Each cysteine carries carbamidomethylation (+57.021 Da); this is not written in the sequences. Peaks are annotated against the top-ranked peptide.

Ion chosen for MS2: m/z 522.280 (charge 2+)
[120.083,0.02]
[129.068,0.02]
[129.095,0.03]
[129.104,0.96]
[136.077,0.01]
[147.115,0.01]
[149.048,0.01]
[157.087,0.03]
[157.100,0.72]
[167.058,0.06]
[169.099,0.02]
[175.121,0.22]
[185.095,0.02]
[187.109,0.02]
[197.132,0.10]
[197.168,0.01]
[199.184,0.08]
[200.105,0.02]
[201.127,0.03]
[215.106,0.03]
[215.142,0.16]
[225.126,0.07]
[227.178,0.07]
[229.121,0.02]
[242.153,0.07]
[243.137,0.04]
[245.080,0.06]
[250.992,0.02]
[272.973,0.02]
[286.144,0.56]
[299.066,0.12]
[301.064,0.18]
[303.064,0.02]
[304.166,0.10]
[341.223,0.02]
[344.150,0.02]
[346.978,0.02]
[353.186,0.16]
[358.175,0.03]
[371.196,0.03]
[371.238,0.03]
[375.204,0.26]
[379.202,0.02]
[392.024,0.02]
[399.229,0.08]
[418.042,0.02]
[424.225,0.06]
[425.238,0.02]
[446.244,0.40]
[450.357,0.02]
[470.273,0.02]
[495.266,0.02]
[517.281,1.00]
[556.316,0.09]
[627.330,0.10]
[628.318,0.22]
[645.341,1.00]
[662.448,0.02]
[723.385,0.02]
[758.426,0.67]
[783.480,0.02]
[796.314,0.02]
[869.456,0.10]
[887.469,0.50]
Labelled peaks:
ion	m/z
y1 +R	175.121
y2 +E	304.166
y3 +A	375.204
y4 +A	446.244
y5 +A	517.281
y6 +Q	645.341
y7 +L	758.426
y8 +E	887.469
b2 +GV	157.100
b3 +E	286.144
b4 +L	399.229
y3-NH3	358.175
y6-H2O	627.330
y6-NH3	628.318
y8-H2O	869.456
a2	129.104
QA internal	200.105
VE-CO internal	201.127
EL-CO internal	215.142
EL-H2O internal	225.126
VE internal	229.121
LQ internal	242.153
EL internal	243.137
ELQ-H2O internal	353.186
ELQ internal	371.196
Candidate sequences:
1) GVELQAAAER | very high, 99%
Matched intensity: 84% | Bond coverage: 8 of 9 | Protein: Tigger transposable element-derived protein 7 (TIGD7, Q6NT04) | Position in protein: 100-109 | Order not shown by the fragments: G1-V2

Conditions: Source organism: Homo sapiens. Digestion was done with trypsin. Fragmentation | HCD.